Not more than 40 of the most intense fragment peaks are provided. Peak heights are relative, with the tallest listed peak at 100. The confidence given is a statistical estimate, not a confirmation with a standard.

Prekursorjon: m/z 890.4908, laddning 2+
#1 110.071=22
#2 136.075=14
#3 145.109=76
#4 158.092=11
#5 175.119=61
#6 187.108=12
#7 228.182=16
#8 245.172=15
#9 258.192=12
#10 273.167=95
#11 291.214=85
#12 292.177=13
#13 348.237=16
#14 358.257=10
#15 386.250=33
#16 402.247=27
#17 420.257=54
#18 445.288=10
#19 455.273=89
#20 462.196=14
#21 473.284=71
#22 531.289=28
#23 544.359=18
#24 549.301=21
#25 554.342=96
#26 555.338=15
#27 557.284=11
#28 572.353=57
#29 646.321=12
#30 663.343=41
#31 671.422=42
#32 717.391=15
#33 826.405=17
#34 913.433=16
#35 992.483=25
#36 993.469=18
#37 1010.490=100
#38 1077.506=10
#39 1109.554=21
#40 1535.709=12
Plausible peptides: {"(itraq4)-QLSVVVPSYNEEK(itraq4)": "secure, 99%"}
Bond coverage: 12 of 12; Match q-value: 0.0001; Species: Mus musculus; Observed mass: 1778.967 Da
Annotated peaks: 136.075 immonium Y, 145.109 whole tag, 187.108 internal SV, 245.172 a1, 273.167 b1, 291.214 y1, 358.257 a2, 386.250 b2, 402.247 y2-18, 420.257 y2, 445.288 a3, 455.273 b3-18, 462.196 internal PSYN, 473.284 b3, 531.289 y3-18, 544.359 a4, 549.301 y3, 554.342 b4-18, 572.353 b4, 646.321 y4-17, 663.343 y4, 671.422 b5, 826.405 y5, 913.433 y6, 992.483 y7-18, 993.469 y7-17, 1010.490 y7, 1109.554 y8

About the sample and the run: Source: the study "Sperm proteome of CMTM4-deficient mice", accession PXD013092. Source species: Mus musculus. Sample details: material: sperm; itraq mix: Cmtm4 knockout and wild type. Protease for the digest: trypsin. MS/MS acquired on Q Exactive.